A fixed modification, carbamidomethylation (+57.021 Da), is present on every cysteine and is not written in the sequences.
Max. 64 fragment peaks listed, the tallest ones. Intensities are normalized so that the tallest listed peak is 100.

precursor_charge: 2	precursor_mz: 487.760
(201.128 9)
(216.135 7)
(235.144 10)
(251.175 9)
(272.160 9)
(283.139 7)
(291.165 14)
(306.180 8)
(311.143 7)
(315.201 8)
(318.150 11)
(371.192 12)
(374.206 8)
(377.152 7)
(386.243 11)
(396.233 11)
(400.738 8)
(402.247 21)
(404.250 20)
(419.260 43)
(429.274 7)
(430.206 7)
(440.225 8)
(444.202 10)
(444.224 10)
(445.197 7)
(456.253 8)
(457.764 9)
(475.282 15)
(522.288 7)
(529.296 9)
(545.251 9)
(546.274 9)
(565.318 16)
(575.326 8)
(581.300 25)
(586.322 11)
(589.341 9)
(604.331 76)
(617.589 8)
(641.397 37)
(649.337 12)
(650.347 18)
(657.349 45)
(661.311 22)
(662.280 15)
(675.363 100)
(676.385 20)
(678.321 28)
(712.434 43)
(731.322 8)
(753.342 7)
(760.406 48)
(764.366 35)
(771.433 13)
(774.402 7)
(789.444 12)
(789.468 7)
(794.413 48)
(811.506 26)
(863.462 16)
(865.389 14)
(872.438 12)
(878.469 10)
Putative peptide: ADIAEALGSK
Estimated probability: 99%
PTMs: none; Theoretical neutral mass: 973.5080 Da; Explained intensity: 30%; Cleavages seen: 5 of 9; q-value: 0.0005; Source protein: Translocation and assembly module TamB C-terminal domain-containing protein (BruAb1_0049, Q57FW7)
Ion assignments:
m/z 675.363: y7
m/z 604.331: y6
m/z 657.349: y7-H2O
m/z 404.250: y4
m/z 475.282: y5
m/z 291.165: y3
m/z 771.433: y8-NH3
m/z 371.192: b4
m/z 586.322: y6-H2O
m/z 386.243: y4-H2O
m/z 272.160: a3
m/z 216.135: y2-H2O
Probably mixed in: YVAVLNPAK, charge 2, m/z 487.79; its peaks: y3 315.201, y6 641.397, y7 712.434, y8 811.506

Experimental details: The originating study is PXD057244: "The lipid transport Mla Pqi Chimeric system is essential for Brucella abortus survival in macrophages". In terms of species, the sample is from Brucella abortus. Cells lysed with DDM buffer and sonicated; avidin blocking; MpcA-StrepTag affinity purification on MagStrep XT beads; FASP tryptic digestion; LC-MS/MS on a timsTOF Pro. Protease used: trypsin. The mass spectrometer used for acquisition was timsTOF Pro.